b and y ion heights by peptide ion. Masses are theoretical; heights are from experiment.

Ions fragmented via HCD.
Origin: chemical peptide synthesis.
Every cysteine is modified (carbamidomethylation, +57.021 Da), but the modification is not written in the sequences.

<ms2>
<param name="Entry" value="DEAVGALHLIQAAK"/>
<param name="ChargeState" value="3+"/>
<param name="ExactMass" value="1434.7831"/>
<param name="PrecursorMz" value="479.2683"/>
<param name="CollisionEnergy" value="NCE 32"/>
<MZ>147.11 218.15 245.08 289.19 316.11 390.74 415.18 417.25 447.28 482.80 511.31 530.33 560.85 596.36 643.41 780.47 893.56 964.59 1021.62</MZ>
<i>0.223 0.122 1.000 0.112 0.304 0.370 0.009 0.135 0.141 0.091 0.796 0.237 0.353 0.389 0.328 0.394 0.110 0.022 0.160</i>
<annotation>"y1" "y2" "b2" "y3" "b3" "y7++" "b4" "y4" "y8++" "y9++" "y10++" "y5" "y11++" "y12++" "y6" "y7" "y8" "y9" "y10"</annotation>
</ms2>

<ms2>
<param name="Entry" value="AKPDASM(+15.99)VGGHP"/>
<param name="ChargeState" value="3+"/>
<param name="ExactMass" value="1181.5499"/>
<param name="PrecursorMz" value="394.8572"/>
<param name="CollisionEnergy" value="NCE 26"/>
<MZ>116.07 200.14 233.62 253.13 285.65 307.14 310.15 350.66 359.17 367.17 412.22 443.69 466.24 483.26 492.22 556.26 570.29 613.28 700.31 717.32 771.35 886.37</MZ>
<i>0.271 0.525 0.042 0.100 0.043 0.145 0.082 0.072 0.079 1.000 0.061 0.096 0.931 0.090 0.527 0.045 0.215 0.175 0.101 0.324 0.097 0.103</i>
<annotation>"y1" "b2" "y5++" "y2" "b6++" "y6++" "y3" "y7++" "b7++" "y4" "b4" "y9++" "y5" "b5" "y10++" "y11++" "b6" "y6" "y7" "b7" "y8" "y9"</annotation>
</ms2>

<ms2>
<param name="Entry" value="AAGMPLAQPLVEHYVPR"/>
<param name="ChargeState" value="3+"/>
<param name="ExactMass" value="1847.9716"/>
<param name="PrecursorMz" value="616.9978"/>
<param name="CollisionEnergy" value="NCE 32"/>
<MZ>143.08 175.12 200.10 272.17 331.14 336.18 371.24 400.71 428.20 450.24 506.78 534.30 541.28 555.31 612.32 619.34 654.86 671.36 711.40 740.38 759.92 789.41 800.40 853.96 899.47 1012.56 1109.61 1237.67 1308.71 1421.79</MZ>
<i>0.168 0.082 1.000 0.143 0.065 0.030 0.075 0.011 0.005 0.022 0.021 0.074 0.013 0.356 0.028 0.030 0.163 0.122 0.071 0.146 0.327 0.008 0.110 0.006 0.066 0.027 0.559 0.045 0.055 0.009</i>
<annotation>"b2" "y1" "b3" "y2" "b4" "y5++" "y3" "y6++" "b5" "y7++" "y8++" "y4" "b6" "y9++" "b7" "y10++" "y11++" "y5" "y12++" "b8" "y13++" "b15++" "y6" "y15++" "y7" "y8" "y9" "y10" "y11" "y12"</annotation>
</ms2>

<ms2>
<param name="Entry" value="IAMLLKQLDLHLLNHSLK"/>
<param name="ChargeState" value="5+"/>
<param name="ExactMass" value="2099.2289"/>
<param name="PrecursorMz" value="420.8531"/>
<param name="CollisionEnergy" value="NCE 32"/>
<MZ>147.11 185.13 242.65 260.20 316.17 321.19 347.23 356.21 358.89 412.75 429.25 481.28 484.29 520.31 537.82 558.00 595.34 595.70 598.33 638.88 639.38 651.88 711.41 715.91 779.96 798.49 824.50 836.50 961.56 1026.60 1074.64 1189.67</MZ>
<i>0.717 0.428 0.038 0.377 0.417 0.212 0.507 0.053 0.228 0.189 0.136 0.696 0.277 0.352 0.463 0.160 0.327 0.122 0.694 0.053 0.061 0.325 1.000 0.337 0.399 0.047 0.970 0.199 0.327 0.052 0.127 0.121</i>
<annotation>"y1" "b2" "y4++" "y2" "b3" "y8+++" "y3" "y6++" "y9+++" "y7++" "b4" "y8++" "y4" "y13+++" "y9++" "y14+++" "y10++" "y15+++" "y5" "b11++" "y16+++" "y11++" "y6" "y12++" "y13++" "b7" "y7" "y14++" "y8" "b9" "y9" "y10"</annotation>
</ms2>

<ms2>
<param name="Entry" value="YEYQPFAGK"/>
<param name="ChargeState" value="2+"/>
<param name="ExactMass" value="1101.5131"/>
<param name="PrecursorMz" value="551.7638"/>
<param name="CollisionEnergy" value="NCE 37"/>
<MZ>147.11 204.13 260.15 275.17 293.11 422.24 456.18 519.29 584.24 647.35 810.41 939.46</MZ>
<i>0.053 0.160 0.006 0.366 0.372 0.135 0.026 1.000 0.004 0.011 0.106 0.039</i>
<annotation>"y1" "y2" "y5++" "y3" "b2" "y4" "b3" "y5" "b4" "y6" "y7" "y8"</annotation>
</ms2>

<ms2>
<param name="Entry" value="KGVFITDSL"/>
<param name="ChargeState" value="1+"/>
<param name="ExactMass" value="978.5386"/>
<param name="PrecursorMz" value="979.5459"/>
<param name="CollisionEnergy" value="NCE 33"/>
<MZ>132.10 186.12 219.13 285.19 334.16 432.26 435.21 545.34 548.29 646.39 695.36 761.42 848.45 851.45</MZ>
<i>0.008 0.088 0.096 0.521 0.029 1.000 0.097 0.995 0.037 0.287 0.046 0.463 0.173 0.010</i>
<annotation>"y1" "b2" "y2" "b3" "y3" "b4" "y4" "b5" "y5" "b6" "y6" "b7" "b8" "y8"</annotation>
</ms2>

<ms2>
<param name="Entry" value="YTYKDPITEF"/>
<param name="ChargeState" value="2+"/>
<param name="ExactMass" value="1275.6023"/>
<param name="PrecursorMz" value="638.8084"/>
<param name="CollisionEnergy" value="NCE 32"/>
<MZ>166.09 265.12 295.13 384.68 396.18 425.22 606.31 671.30 768.36 849.44 881.44 982.49 1012.50 1111.53</MZ>
<i>1.000 0.249 0.074 0.059 0.114 0.368 0.123 0.405 0.129 0.094 0.231 0.124 0.118 0.046</i>
<annotation>"y1" "b2" "y2" "b6++" "y3" "y7++" "y5" "b5" "b6" "y7" "b7" "b8" "y8" "b9"</annotation>
</ms2>

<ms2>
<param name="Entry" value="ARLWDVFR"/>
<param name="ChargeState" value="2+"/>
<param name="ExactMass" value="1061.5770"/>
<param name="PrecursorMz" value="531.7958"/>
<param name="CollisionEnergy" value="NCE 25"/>
<MZ>175.12 228.15 322.19 341.23 371.21 418.23 421.26 496.28 527.31 536.28 642.34 722.36 741.40 835.45 888.47</MZ>
<i>0.240 0.075 0.037 0.021 0.009 0.019 1.000 0.018 0.039 0.079 0.968 0.098 0.143 0.174 0.202</i>
<annotation>"y1" "b2" "y2" "b3" "b6++" "y6++" "y3" "y7++" "b4" "y4" "b5" "y5" "b6" "y6" "b7"</annotation>
</ms2>

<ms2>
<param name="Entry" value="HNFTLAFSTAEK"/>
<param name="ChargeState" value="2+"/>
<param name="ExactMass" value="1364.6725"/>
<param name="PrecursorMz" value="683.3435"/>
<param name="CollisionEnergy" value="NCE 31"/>
<MZ>147.11 252.11 276.16 342.68 347.19 399.18 416.21 448.24 459.73 484.26 500.23 535.27 613.31 682.34 684.35 753.38 831.41 866.46 918.45 967.51 1019.49 1090.53 1114.58 1219.57 1228.62</MZ>
<i>0.223 1.000 0.156 0.044 0.166 0.182 0.075 0.166 0.020 0.012 0.085 0.263 0.120 0.248 0.293 0.278 0.125 0.201 0.062 0.326 0.028 0.053 0.550 0.074 0.503</i>
<annotation>"y1" "b2" "y2" "b6++" "y3" "b3" "b7++" "y4" "b8++" "y9++" "b4" "y5" "b5" "y6" "b6" "y7" "b7" "y8" "b8" "y9" "b9" "b10" "y10" "b11" "y11"</annotation>
</ms2>

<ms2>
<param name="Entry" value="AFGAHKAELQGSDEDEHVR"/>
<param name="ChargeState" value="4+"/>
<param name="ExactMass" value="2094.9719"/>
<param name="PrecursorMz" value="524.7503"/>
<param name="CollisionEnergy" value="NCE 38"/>
<MZ>175.12 206.13 219.11 219.11 270.65 274.19 276.13 328.16 392.68 406.71 411.25 450.20 484.23 493.71 540.29 612.33 655.32 721.34 784.36 806.88 812.40 899.39 986.42 1043.44</MZ>
<i>1.000 0.333 0.402 0.402 0.127 0.756 0.316 0.110 0.169 0.079 0.875 0.343 0.102 0.348 0.686 0.132 0.891 0.110 0.595 0.136 0.170 0.490 0.311 0.742</i>
<annotation>"y1" "y3++" "y5+++" "b2" "y4++" "y2" "b3" "y5++" "y6++" "b8++" "y3" "y7++" "b5" "y8++" "y4" "b6" "y5" "b14++" "y6" "y14++" "b8" "y7" "y8" "y9"</annotation>
</ms2>

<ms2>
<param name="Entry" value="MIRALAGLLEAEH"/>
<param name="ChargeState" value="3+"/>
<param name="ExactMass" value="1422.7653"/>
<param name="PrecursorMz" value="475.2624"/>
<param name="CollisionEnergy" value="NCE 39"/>
<MZ>156.08 201.12 236.64 245.13 285.12 293.18 299.65 328.70 356.16 357.21 401.23 470.29 472.27 485.20 585.35 598.28 646.87 656.39 711.37 713.41 768.39 826.50 939.58</MZ>
<i>1.000 0.006 0.009 0.020 0.124 0.003 0.013 0.003 0.196 0.004 0.110 0.004 0.079 0.185 0.087 0.115 0.003 0.059 0.006 0.478 0.010 0.117 0.004</i>
<annotation>"y1" "b3++" "b4++" "b2" "y2" "b5++" "y5++" "b6++" "y3" "b7++" "b3" "b9++" "b4" "y4" "b5" "y5" "y12++" "b6" "y6" "b7" "y7" "b8" "b9"</annotation>
</ms2>